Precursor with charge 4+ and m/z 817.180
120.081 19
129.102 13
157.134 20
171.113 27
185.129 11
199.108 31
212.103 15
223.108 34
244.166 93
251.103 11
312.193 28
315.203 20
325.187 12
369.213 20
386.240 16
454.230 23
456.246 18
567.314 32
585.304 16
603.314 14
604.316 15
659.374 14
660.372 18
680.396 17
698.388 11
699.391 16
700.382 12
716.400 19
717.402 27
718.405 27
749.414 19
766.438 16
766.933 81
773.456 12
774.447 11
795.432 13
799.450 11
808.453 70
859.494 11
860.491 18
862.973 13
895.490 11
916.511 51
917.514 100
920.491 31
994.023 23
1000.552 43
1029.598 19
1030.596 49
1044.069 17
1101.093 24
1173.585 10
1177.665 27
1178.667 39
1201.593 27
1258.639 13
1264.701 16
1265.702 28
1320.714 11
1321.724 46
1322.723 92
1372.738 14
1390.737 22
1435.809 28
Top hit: ALPNLEIIGGGDEFDNITNWIKKENLSHK
Confidence: tentative, 60%
Observed mass: 3264.691 Da
Matched peaks: {"120.081": "immonium F", "129.102": "y1-H2O", "157.134": "a2", "185.129": "b2", "749.414": "y12^2", "862.973": "y14^2", "920.491": "y15^2", "994.023": "y16^2", "1201.593": "y21^2", "1265.702": "y10-NH3"}
Further peaks fit a co-eluting peptide: TPIGSFLGSLSSVAAPK/2 at m/z 816.46, with b2 199.108, y2 244.166, b3 312.193, y3 315.203, b4 369.213, y4 386.240, b5 456.246, b6 603.314, y7 659.374, b7 716.400, y9 859.494, y10 916.511, y11 1029.598, y14 1320.714

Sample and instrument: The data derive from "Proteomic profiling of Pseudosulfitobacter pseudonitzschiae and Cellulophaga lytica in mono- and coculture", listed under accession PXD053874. The study covers Cellulophaga lytica and Pseudosulfitobacter pseudonitzschiae. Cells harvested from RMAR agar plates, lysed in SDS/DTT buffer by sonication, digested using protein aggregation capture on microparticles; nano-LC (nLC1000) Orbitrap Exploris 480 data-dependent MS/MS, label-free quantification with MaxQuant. The sample was digested using trypsin. The instrument in this experiment was Orbitrap Exploris 480; ions were fragmented by HCD.